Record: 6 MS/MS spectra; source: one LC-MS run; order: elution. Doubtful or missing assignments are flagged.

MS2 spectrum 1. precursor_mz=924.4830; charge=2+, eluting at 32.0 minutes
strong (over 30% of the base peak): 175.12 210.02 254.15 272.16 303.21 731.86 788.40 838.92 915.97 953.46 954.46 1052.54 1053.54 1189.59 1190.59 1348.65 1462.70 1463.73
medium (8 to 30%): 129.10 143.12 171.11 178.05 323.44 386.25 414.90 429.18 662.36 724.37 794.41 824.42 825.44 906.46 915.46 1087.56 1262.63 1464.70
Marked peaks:
175.12 y1
303.21 y2
662.36 y5
954.46 y7
1053.54 y8
1190.59 y9
1348.65 y11
1462.70 y12
731.86 y12++
788.40 y13++
838.92 y14++
171.11 b2
272.16 b3
794.41 b8
254.15 b3-H2O
143.12 a2
915.46 prec-NH3++
Rank 1: GITINSAHVEYQ(deam)TEKR picked at isotope +1
Estimated confidence: about even
Competing matches: GITIN(deam)SAHVEYQTEKR picked at isotope +1, less likely

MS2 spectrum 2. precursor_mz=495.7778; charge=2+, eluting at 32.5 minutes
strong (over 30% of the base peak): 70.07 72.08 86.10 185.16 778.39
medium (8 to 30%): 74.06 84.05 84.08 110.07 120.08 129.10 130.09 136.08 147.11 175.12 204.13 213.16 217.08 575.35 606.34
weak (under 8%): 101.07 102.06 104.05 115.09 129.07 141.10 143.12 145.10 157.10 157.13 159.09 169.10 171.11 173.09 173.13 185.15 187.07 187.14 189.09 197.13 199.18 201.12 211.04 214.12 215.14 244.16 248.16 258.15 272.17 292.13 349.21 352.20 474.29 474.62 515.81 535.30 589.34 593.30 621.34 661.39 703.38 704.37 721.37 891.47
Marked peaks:
147.11 y1
248.16 y2
349.21 y3
606.34 y6
721.37 y7
778.39 y8
891.47 y9
213.16 b2
129.10 y1-H2O
130.09 y1-NH3
185.16 a2
143.12 int(LG-CO)
171.11 int(LG)
173.13 int(SL-CO)
187.14 int(LT-CO)
197.13 int(LT-H2O)
201.12 int(SL)
215.14 int(LT)
258.15 int(GSL)
72.08 imm(V)
74.06 imm(T)
84.08 imm(K-NH3)
86.10 imm(L/I)
Rank 1: VLGN(deam)GSLTTK
Estimated confidence: almost certain
Elemental formula: C42H75N11O16
Share of listed intensity explained: 65%
Backbone bonds with an ion: 7 of 9

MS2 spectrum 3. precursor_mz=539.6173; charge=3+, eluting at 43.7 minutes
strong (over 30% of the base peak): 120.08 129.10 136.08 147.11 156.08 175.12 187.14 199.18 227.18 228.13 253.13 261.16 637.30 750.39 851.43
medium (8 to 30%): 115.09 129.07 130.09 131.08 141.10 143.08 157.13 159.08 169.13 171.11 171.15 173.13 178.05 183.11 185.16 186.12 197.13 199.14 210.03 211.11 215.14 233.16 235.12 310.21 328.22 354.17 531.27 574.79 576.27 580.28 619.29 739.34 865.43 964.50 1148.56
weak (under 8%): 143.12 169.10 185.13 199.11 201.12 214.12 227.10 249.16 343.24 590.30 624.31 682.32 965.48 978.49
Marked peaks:
156.08 y1
253.13 y2
354.17 y3
531.27 y10++
1148.56 y11
574.79 y11++
624.31 y12++
143.08 b2
235.12 y2-H2O
115.09 a2
Rank 1: AALNVSAETGHVITPH
Estimated confidence: highly likely
Elemental formula: C70H113N21O23
Share of listed intensity explained: 14%
Backbone bonds with an ion: 7 of 15
Peptide ends: one end was not made by the enzyme

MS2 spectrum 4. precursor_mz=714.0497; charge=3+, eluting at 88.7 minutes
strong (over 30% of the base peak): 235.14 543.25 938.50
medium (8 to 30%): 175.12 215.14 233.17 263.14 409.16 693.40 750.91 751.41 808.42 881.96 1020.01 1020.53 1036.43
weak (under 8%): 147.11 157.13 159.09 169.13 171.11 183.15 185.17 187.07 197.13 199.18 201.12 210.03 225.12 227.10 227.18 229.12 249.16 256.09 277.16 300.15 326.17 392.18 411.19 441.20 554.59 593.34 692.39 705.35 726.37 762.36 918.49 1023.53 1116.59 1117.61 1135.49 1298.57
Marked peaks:
175.12 y1
593.34 y5
918.49 y8
1116.59 y10
693.40 y12++
750.91 y13++
808.42 y14++
881.96 y15++
938.50 y16++
263.14 b2
235.14 a2
201.12 int(DL-CO)
227.10 int(PE)
229.12 int(DL)
249.16 int(YL-CO)
277.16 int(YL)
Rank 1: VYLFDDLRPTPEVSFAIR picked at isotope +2
Estimated confidence: almost certain
Elemental formula: C100H152N24O28
Share of listed intensity explained: 45%
Backbone bonds with an ion: 9 of 17

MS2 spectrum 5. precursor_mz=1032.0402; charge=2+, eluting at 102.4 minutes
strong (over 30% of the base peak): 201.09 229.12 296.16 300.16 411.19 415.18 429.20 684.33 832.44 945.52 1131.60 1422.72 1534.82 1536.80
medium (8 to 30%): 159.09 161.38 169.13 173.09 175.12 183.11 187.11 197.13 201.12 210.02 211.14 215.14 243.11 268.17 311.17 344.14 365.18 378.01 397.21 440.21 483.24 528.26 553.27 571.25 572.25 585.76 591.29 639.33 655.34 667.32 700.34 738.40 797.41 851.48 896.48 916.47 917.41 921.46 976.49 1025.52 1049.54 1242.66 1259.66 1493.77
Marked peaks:
397.21 y3
639.33 y5
738.40 y6
851.48 y7
1534.82 y13
201.09 b2
429.20 b4
528.26 b5
296.16 b3-H2O
411.19 b4-H2O
173.09 a2
300.16 int(AID)
311.17 int(PVN)
440.21 int(PVNE)
571.25 int(PVNEM)
684.33 int(PVNEML)
572.25 int(PVNEM) isotope
Rank 1: EAIDVPVNEMLIVELYSK picked at isotope +1
Estimated confidence: highly likely
Elemental formula: C93H152N20O30S
Share of listed intensity explained: 42%
Backbone bonds with an ion: 7 of 17

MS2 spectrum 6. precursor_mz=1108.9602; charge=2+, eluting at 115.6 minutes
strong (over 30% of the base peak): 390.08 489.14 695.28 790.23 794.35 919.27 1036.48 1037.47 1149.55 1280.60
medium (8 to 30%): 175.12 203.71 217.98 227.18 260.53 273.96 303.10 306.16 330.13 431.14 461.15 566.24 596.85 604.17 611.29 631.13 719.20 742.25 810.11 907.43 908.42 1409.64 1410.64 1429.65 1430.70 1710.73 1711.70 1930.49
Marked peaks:
175.12 y1
306.16 y2
566.24 y4
695.28 y5
794.35 y6
907.43 y7
1036.48 y8
1149.55 y9
1280.60 y10
1409.64 y11
1710.73 y14
330.13 int(VDD)
431.14 int(DDAE)
1410.64 y11 isotope
Rank 1: C(cam)DMVDDAEMLELVEMEMR picked at isotope +1
Estimated confidence: almost certain
Elemental formula: C88H146N22O34S5
Share of listed intensity explained: 46%
Backbone bonds with an ion: 11 of 17

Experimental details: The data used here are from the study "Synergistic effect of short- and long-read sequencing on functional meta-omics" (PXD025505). The sample: organism: human gut metagenome; material: feces; clinical group: healthy; extract: protein fraction from sequential DNA/RNA/protein extraction, in-gel tryptic digest. Cleavage enzyme: trypsin. For these measurements the instrument was Q Exactive HF.